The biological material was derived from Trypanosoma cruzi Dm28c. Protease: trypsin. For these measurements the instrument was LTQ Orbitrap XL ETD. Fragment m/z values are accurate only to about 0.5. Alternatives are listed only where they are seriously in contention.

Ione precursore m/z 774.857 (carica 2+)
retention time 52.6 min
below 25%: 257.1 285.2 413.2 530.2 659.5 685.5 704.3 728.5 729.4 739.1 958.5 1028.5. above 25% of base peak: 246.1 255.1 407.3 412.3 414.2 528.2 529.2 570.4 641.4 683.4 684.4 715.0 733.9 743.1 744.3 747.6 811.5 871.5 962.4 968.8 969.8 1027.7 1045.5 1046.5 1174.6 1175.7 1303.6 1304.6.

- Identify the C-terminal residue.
  Lysine, written K.

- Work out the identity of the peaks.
  407.3,y(3)
570.4,y(4)
683.4,y(5)
811.5,y(6)
958.5,y(7)
1045.5,y(8)
1174.6,y(9)
1303.6,y(10)
246.1,b(2)
962.4,b(8)-NH3
1046.5,y(8) M+1
1175.7,y(9) M+1
1304.6,y(10) M+1

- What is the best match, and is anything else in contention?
  MNEESM(ox)QLYFLK
ID confidence: high
Could also be: n/a

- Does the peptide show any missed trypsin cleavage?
  No.

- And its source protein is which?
  Uncharacterized protein (TCDM_01305, V5BUH4), residues 390 to 401.